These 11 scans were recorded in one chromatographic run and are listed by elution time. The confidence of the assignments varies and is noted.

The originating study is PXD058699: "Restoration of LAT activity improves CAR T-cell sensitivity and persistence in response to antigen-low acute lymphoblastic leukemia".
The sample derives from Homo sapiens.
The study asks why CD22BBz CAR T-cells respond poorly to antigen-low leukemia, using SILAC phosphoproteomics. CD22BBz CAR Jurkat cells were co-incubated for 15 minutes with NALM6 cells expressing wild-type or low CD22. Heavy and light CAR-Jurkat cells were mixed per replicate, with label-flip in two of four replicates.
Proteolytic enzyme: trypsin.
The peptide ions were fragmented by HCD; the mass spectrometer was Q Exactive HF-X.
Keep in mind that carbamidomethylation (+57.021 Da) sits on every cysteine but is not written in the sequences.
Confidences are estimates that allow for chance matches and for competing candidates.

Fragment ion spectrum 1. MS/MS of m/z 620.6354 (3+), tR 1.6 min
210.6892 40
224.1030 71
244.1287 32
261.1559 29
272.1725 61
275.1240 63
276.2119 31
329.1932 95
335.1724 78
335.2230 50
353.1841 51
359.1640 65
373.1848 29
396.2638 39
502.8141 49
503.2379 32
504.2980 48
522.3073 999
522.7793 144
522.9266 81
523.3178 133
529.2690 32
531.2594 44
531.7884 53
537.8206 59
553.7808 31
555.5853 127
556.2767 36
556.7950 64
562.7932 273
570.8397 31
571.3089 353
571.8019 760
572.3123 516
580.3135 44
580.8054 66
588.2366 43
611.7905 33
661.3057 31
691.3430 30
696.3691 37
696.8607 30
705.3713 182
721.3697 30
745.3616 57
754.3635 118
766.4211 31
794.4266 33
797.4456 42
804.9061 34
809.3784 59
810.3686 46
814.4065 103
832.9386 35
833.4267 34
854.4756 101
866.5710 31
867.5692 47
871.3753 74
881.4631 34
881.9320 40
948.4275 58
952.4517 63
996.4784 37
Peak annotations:
335.1724 → b4-H2O
335.2230 → y3
353.1841 → b4
705.3713 → y15-H3PO4++
721.3697 → y6
745.3616 → y15-H2O++
754.3635 → y15++
797.4456 → y8-H3PO4
809.3784 → b9
832.9386 → y18-H3PO4++
854.4756 → y9-H3PO4
881.9320 → y18++
952.4517 → y9
Interpretation: PGPTPSGTNVGSSGR[Label:13C(6)]S[Phospho]PSK[Label:2H(4)]
Est. probability: 0.80
Runners-up: something else (confidence 0.20)
Neutral mass: 1858.884 Da

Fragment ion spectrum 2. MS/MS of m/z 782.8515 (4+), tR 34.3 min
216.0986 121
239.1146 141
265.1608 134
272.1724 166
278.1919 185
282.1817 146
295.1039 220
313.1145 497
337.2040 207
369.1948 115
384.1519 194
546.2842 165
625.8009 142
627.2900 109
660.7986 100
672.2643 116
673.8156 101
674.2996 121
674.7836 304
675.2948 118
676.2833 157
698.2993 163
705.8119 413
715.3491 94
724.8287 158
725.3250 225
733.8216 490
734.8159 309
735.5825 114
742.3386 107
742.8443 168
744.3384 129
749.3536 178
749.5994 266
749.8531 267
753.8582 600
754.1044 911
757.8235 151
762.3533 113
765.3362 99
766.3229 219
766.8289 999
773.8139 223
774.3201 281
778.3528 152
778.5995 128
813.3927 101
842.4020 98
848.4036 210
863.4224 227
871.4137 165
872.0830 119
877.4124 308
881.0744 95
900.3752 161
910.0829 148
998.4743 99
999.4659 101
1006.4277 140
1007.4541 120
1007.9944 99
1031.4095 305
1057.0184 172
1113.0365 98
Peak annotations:
216.0986 → b2
313.1145 → b3-NH3
384.1519 → b4-NH3
546.2842 → y4
672.2643 → b7-H2O
744.3384 → y6-H2O
762.3533 → y6
778.3528 → precursor-H2O++++
778.5995 → precursor-NH3++++
881.0744 → y22+++
900.3752 → b9-H2O
910.0829 → y23+++
1006.4277 → y8
1057.0184 → y18-H3PO4++
Interpretation: QSNASSDVEVEEK[Label:2H(4)]ETSVS[Phospho]K[Label:2H(4)]EDTDHEEK[Label:2H(4)]
Est. probability: 0.25
Runners-up: QSNASSDVEVEEK[Label:2H(4)]ETS[Phospho]VSK[Label:2H(4)]EDTDHEEK[Label:2H(4)] (confidence 0.20); QSNAS[Phospho]SDVEVEEK[Label:2H(4)]ETSVSK[Label:2H(4)]EDTDHEEK[Label:2H(4)] (confidence 0.15); QSNASS[Phospho]DVEVEEK[Label:2H(4)]ETSVSK[Label:2H(4)]EDTDHEEK[Label:2H(4)] (confidence 0.15); something else (confidence 0.25)
Neutral mass: 3127.377 Da

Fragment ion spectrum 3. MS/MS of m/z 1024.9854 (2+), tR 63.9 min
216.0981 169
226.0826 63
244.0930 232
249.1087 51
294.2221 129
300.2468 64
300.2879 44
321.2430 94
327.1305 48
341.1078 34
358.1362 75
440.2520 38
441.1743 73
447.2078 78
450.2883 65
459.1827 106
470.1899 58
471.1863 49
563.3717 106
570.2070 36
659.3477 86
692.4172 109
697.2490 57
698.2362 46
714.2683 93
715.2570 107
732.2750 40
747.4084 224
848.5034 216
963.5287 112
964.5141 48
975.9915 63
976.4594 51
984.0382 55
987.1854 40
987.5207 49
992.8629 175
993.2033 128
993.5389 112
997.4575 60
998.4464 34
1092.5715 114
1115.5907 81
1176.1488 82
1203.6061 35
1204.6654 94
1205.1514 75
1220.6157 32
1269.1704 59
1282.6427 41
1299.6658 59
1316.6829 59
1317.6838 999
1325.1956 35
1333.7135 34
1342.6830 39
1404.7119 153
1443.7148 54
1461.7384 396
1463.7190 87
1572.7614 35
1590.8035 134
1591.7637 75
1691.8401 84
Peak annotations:
216.0981 → a2
226.0826 → b2-H2O
244.0930 → b2
321.2430 → y3
341.1078 → b3-NH3
358.1362 → b3
441.1743 → b4-H2O
450.2883 → y4
459.1827 → b4
470.1899 → internal-PQED
563.3717 → y5
570.2070 → b5-H2O
659.3477 → y12++
692.4172 → y6
714.2683 → b7-H2O
715.2570 → b7-NH3
732.2750 → b7
848.5034 → y8
963.5287 → y9
1092.5715 → y10
1203.6061 → y11-NH3
1220.6157 → y11
1299.6658 → y12-H2O
1317.6838 → y12
1404.7119 → y13
1443.7148 → y14-H2O
1461.7384 → y14
1572.7614 → y15-H2O
1590.8035 → y15
1691.8401 → y16
Interpretation: NENTEGSPQEDGVELEGLK[Label:2H(4)]
Est. probability: 0.99
Runners-up: none found
Chemical formula: C83H129[2H]4N23O37; Theoretical neutral mass: 2047.9484 Da; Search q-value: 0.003; Neutral mass: 2047.956 Da

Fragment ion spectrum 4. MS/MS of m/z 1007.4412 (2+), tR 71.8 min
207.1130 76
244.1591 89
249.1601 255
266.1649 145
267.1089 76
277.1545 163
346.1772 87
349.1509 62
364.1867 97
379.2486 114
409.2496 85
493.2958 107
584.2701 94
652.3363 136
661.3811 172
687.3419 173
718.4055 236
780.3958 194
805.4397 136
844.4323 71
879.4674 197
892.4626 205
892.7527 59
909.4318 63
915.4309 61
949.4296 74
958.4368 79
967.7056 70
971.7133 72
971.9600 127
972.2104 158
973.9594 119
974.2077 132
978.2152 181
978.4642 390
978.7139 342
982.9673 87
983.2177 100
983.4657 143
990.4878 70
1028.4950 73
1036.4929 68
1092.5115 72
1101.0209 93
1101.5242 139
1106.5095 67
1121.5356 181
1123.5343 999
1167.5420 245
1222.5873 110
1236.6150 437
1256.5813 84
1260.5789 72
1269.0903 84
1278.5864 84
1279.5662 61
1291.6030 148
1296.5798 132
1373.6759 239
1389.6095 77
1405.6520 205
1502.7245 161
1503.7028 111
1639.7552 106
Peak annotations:
249.1601 → a2
266.1649 → y2
277.1545 → b2
346.1772 → b3-H2O
349.1509 → internal-SFN
364.1867 → b3
379.2486 → y3
493.2958 → y4
661.3811 → y6
718.4055 → y7
805.4397 → y8
892.4626 → y9
1121.5356 → y11
1222.5873 → y12
1291.6030 → y13-H3PO4
1405.6520 → y14-H3PO4
1639.7552 → y16-H3PO4
Interpretation: IYSFNS[Phospho]TNDSSGPANLDK[Label:2H(4)]
Est. probability: 0.95
Runners-up: none found
Chemical formula: C82H121[2H]4N22O35P; Theoretical neutral mass: 2012.8666 Da; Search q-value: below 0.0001; Neutral mass: 2012.868 Da

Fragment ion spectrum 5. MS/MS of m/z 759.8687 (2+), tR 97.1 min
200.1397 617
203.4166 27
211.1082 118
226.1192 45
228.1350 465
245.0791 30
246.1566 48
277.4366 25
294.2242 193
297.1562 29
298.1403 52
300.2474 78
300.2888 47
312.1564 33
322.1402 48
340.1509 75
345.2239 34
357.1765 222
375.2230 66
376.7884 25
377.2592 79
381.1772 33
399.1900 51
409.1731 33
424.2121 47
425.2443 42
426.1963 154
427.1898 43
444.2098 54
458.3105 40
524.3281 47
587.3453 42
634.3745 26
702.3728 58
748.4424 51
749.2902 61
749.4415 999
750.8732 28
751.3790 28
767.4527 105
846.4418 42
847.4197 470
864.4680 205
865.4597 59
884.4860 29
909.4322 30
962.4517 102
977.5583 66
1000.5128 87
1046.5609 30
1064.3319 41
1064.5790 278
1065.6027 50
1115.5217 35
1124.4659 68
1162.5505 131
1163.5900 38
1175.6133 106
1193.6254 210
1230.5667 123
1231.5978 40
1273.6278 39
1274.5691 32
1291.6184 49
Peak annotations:
200.1397 → a2
211.1082 → b2-NH3
226.1192 → internal-PQ
228.1350 → b2
294.2242 → y2
340.1509 → b3-NH3
357.1765 → b3
375.2230 → y6-H3PO4++
377.2592 → y3-H3PO4
424.2121 → y6++
426.1963 → b4-H2O
427.1898 → b4-NH3
444.2098 → b4
524.3281 → y4-H3PO4
749.4415 → y6-H3PO4
750.8732 → precursor-H2O++
751.3790 → precursor-H2O++ isotope
847.4197 → y6
864.4680 → y7-H3PO4
962.4517 → y7
977.5583 → y8-H3PO4
1064.5790 → y9-H3PO4
1162.5505 → y9
1193.6254 → y10-H3PO4
1274.5691 → y10-NH3
1291.6184 → y10
Interpretation: NLESIDPQFT[Phospho]IR[Label:13C(6)]
Est. probability: 0.99
Runners-up: none found
Chemical formula: C57[13C]6H102N17O24P; Theoretical neutral mass: 1517.7223 Da; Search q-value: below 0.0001; Neutral mass: 1517.723 Da

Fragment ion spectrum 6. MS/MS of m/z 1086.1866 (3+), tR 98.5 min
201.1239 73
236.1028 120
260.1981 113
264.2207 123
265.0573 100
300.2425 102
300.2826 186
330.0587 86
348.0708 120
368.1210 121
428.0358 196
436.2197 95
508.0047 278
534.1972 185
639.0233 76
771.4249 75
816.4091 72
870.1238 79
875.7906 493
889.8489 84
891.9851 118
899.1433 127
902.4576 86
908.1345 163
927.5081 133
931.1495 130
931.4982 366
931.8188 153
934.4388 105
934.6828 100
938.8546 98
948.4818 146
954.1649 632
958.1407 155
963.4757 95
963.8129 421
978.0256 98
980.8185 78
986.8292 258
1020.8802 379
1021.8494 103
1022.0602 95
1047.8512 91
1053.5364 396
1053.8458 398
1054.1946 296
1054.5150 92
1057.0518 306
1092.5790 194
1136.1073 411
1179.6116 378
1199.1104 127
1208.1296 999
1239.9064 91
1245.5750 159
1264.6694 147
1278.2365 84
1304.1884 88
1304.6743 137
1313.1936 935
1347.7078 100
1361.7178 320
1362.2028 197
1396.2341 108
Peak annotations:
201.1239 → b2
368.1210 → b3
534.1972 → b5-H3PO4
891.9851 → y16++
927.5081 → y17++
963.8129 → y28+++
978.0256 → y18++
1053.5364 → precursor-H3PO4+++
1057.0518 → y20++
1092.5790 → y21++
1136.1073 → y22++
1179.6116 → y23++
1199.1104 → y24-H2O++
1208.1296 → y24++
1264.6694 → y25++
1304.1884 → y26-H2O++
1304.6743 → y26-NH3++
1313.1936 → y26++
1347.7078 → y27-H3PO4++
1396.2341 → y28-H3PO4++
Interpretation: SLS[Phospho]PS[Phospho]PLGSSAASTALER[Label:13C(6)]PSFLSQTGHGVSR[Label:13C(6)]
Est. probability: 0.85
Runners-up: something else (confidence 0.15)
Chemical formula: C119[13C]12H216N40O52P2; Theoretical neutral mass: 3255.5365 Da; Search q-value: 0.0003; Neutral mass: 3255.538 Da

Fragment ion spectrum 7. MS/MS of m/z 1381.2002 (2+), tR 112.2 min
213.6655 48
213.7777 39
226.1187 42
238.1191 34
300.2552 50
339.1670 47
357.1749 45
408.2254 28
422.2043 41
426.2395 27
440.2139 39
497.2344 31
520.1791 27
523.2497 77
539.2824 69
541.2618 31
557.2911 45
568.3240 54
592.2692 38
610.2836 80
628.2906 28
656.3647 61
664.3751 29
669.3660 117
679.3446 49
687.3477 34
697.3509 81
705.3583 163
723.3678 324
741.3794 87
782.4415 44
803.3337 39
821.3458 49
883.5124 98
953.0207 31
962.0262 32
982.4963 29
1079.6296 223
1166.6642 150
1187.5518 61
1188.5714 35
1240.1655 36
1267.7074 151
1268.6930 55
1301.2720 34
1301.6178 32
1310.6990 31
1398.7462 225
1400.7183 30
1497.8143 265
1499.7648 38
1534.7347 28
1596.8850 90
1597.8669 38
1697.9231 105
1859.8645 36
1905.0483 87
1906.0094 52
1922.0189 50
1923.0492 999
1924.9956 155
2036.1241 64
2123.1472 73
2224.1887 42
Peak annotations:
226.1187 → internal-PQ
357.1749 → internal-PSAT
440.2139 → b5-H3PO4
520.1791 → b5-H2O
541.2618 → b6-H3PO4
557.2911 → internal-PSATSL
568.3240 → y5
628.2906 → b7-H3PO4
669.3660 → y6
741.3794 → b8-H3PO4
782.4415 → y7
821.3458 → b8-H2O
883.5124 → y8
953.0207 → y18-H2O++
962.0262 → y18++
1079.6296 → y10
1166.6642 → y11
1240.1655 → y24++
1267.7074 → y12
1398.7462 → y13
1497.8143 → y14
1596.8850 → y15
1697.9231 → y16
1905.0483 → y18-H2O
1906.0094 → y18-NH3
1923.0492 → y18
2036.1241 → y19
2123.1472 → y20
2224.1887 → y21
Interpretation: TT[Phospho]PSATSLPQTVVMTSPVTLTSQTTK[Label:2H(4)]
Est. probability: 0.70
Runners-up: T[Phospho]TPSATSLPQTVVMTSPVTLTSQTTK[Label:2H(4)] (confidence 0.25)
Neutral mass: 2760.386 Da

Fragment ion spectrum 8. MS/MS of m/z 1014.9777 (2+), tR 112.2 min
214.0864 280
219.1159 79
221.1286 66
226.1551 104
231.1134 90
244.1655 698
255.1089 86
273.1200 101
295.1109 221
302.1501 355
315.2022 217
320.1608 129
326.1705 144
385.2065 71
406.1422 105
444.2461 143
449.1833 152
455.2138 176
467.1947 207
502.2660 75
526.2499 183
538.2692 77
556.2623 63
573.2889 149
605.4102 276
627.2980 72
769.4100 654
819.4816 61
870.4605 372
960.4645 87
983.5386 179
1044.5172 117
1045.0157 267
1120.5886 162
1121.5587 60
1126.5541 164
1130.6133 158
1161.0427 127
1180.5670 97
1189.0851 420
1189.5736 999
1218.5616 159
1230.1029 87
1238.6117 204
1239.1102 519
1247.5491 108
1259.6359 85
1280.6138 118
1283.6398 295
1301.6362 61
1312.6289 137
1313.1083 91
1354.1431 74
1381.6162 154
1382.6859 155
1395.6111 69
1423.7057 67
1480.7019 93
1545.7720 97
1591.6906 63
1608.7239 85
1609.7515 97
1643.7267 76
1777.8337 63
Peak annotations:
255.1089 → b3-H2O
273.1200 → b3
320.1608 → internal-VYG
605.4102 → y5
769.4100 → y6-NH3
819.4816 → y7-H3PO4
1120.5886 → y10-H3PO4
1218.5616 → y10
1283.6398 → y11-H3PO4
1381.6162 → y11
1382.6859 → y12-H3PO4
1480.7019 → y12
1545.7720 → y13-H3PO4
1643.7267 → y13
Interpretation: GNTLYVYGEDMT[Phospho]PTLLR[Label:13C(6)]
Est. probability: 0.90
Runners-up: none found
Chemical formula: C80[13C]6H136N21O31PS; Theoretical neutral mass: 2027.9371 Da; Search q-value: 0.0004; Neutral mass: 2027.941 Da

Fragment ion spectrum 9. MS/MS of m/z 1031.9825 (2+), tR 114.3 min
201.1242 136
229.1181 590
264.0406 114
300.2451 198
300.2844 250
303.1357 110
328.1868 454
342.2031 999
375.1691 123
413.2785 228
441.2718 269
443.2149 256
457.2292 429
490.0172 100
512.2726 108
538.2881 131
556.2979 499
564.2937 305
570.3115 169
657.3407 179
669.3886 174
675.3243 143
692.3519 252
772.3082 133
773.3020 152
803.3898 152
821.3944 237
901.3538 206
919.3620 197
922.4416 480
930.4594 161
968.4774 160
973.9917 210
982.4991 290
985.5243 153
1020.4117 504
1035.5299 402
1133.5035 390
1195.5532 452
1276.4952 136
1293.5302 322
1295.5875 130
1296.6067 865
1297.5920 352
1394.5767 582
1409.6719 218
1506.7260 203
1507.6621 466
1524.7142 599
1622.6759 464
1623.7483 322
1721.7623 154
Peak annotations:
201.1242 → a2
229.1181 → b2
328.1868 → internal-DIV
342.2031 → b3
375.1691 → internal-LTC
413.2785 → a4
441.2718 → b4
443.2149 → internal-DIVD
538.2881 → b5-H2O
556.2979 → b5
564.2937 → y5-H3PO4
669.3886 → b6
692.3519 → y6-H3PO4
772.3082 → y6-H2O
773.3020 → y6-NH3
821.3944 → y7-H3PO4
901.3538 → y7-H2O
919.3620 → y7
922.4416 → y8-H3PO4
930.4594 → b8
1020.4117 → y8
1035.5299 → y9-H3PO4
1133.5035 → y9
1195.5532 → y10-H3PO4
1276.4952 → y10-NH3
1293.5302 → y10
1296.6067 → y11-H3PO4
1394.5767 → y11
1409.6719 → y12-H3PO4
1507.6621 → y12
1524.7142 → y13-H3PO4
1622.6759 → y13
1721.7623 → y14
Interpretation: LDIVDLTCLTEQNS[Phospho]TEK[Label:2H(4)]
Est. probability: 0.50
Runners-up: LDIVDLTCLTEQNST[Phospho]EK[Label:2H(4)] (confidence 0.45)
Neutral mass: 2061.950 Da

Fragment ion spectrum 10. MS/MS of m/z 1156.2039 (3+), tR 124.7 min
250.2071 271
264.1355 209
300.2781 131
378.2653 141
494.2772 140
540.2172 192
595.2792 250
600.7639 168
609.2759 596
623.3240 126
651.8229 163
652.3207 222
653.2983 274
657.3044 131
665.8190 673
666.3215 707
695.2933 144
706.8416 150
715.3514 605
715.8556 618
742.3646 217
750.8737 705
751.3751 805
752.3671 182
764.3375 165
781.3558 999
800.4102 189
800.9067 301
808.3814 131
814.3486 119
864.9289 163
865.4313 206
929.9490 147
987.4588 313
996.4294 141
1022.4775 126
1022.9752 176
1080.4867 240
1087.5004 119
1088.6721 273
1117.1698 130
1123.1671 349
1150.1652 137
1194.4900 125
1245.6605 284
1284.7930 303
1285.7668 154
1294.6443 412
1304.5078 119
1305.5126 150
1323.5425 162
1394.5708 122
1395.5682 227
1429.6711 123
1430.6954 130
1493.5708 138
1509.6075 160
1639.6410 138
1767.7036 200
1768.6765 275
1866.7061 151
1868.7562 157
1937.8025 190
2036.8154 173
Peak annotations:
264.1355 → b3-H3PO4
378.2653 → y3
540.2172 → b5-H3PO4
653.2983 → b6-H3PO4
781.3558 → b7-H3PO4
1088.6721 → y10
1245.6605 → y23-H3PO4++
1284.7930 → y12
1294.6443 → y23++
Interpretation: S[Phospho]PPM[Oxidation]ELQPPVS[Phospho]PQQSECNPVGALQELVVQK[Label:2H(4)]
Est. probability: 0.45
Runners-up: S[Phospho]PPM[Oxidation]ELQPPVSPQQS[Phospho]ECNPVGALQELVVQK[Label:2H(4)] (confidence 0.15); something else (confidence 0.40)
Neutral mass: 3465.590 Da

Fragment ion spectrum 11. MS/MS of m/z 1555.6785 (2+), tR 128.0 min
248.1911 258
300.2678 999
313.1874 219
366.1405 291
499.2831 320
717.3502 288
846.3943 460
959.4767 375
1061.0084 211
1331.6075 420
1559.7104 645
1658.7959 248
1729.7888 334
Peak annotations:
313.1874 → b4
499.2831 → y4
717.3502 → y6
846.3943 → y7
959.4767 → y8
1331.6075 → y11
1559.7104 → y13
1658.7959 → y14
Interpretation: AALGLQDS[Phospho]DDEDAAVDIDEQIESMFNSK[Label:2H(4)]
Est. probability: 0.90
Runners-up: none found
Chemical formula: C125H193[2H]4N32O56PS; Theoretical neutral mass: 3109.3261 Da; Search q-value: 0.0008; Neutral mass: 3109.342 Da